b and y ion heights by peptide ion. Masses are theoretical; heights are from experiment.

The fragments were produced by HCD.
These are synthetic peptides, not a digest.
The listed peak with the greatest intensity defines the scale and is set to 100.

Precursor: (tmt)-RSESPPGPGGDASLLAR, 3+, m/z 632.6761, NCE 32
175.119 33 y1
193.639 3 b1^2
237.155 4 b2^2
246.156 5 y2
301.677 33 b3^2
345.193 42 b4^2
359.240 5 y3
386.271 2 b1
393.719 39 b5^2
442.245 48 b6^2
470.756 60 b7^2
472.324 4 y4
478.762 71 y10^2
507.272 5 y11^2
519.282 13 b8^2
547.793 18 b9^2
555.799 17 y12^2
559.356 10 y5
576.304 9 b10^2
602.346 8 b3
604.325 100 y13^2
630.393 46 y6
633.817 75 b11^2
647.841 2 y14^2
669.336 11 b12^2
689.378 21 b4
712.362 1 y15^2
712.852 22 b13^2
745.420 6 y7
769.394 25 b14^2
786.431 1 b5
802.442 11 y8
825.936 15 b15^2
859.463 20 y9
861.455 11 b16^2
940.505 18 b7
956.516 19 y10
1013.537 24 y11
1110.590 21 y12
1207.643 5 y13
1294.675 2 y14

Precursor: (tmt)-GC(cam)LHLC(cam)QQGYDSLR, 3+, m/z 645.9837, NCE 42
175.119 69 y1
287.192 9 b1
288.203 7 y2
349.186 61 b4^2
375.235 56 y3
405.728 7 b5^2
447.222 100 b2
485.744 7 b6^2
490.262 8 y4
549.773 4 b7^2
560.306 96 b3
613.802 1 b8^2
653.325 3 y5
697.365 23 b4
710.347 15 y6
810.449 3 b5
838.405 5 y7
966.464 5 y8
970.480 1 b6
1126.495 10 y9
1239.579 3 y10

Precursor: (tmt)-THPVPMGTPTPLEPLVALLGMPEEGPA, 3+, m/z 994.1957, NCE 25
187.108 80 y2
244.129 27 y3
373.172 12 y4
468.277 7 b2
599.267 100 y6
624.834 18 b10^2
664.398 25 b4
787.329 9 y8
794.424 74 b13^2
899.492 27 b15^2
900.413 8 y9
949.026 51 b16^2
949.513 50 b7
984.545 100 b17^2
1041.087 56 b18^2
1050.560 11 b8
1097.629 36 b19^2
1126.140 76 b20^2
1191.660 17 b21^2
1248.661 15 b10
1369.229 9 b24^2
1587.840 12 b13

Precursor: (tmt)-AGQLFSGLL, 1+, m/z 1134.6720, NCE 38
301.207 20 b1
358.229 25 b2
486.287 100 b3
599.371 43 b4
746.440 20 b5
833.472 11 b6
890.493 12 b7
1003.577 3 b8